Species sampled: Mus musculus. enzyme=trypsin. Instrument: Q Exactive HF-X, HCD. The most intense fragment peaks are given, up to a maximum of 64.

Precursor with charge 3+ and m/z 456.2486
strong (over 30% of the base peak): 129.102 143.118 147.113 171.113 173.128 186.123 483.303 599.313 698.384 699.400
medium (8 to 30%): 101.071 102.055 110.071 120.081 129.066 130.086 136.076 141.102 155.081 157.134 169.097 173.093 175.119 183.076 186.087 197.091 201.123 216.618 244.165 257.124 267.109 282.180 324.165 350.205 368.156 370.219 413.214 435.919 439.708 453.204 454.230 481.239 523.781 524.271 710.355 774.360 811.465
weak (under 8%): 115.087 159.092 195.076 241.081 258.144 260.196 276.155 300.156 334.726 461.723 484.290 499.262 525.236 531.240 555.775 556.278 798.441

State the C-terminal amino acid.
Residue: lysine (K).

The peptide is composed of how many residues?
The peptide has 13 residues.

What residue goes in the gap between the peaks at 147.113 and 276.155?
The step is 129.042; glutamate (E) has residue mass 129.043 and matches it.

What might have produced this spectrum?
AVEAGQLVSVHEK - 0.99

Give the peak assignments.
101.071: Imm-Q
102.055: Imm-E
110.071: Imm-H
129.102: y1-H2O
130.086: y1-NH3
143.118: a2
147.113: y1
171.113: b2
257.124: int. AGQ
258.144: y2-H2O
276.155: y2
300.156: b3
324.165: int. SVH
413.214: y3
556.278: b6
599.313: y5
698.384: y6
811.465: y7

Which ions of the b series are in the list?
b2, b3 and b6.

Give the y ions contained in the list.
y1, y2, y3, y5, y6 and y7.

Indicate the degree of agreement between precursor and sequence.
theoretical_mz=456.2490; error=-0.9 ppm.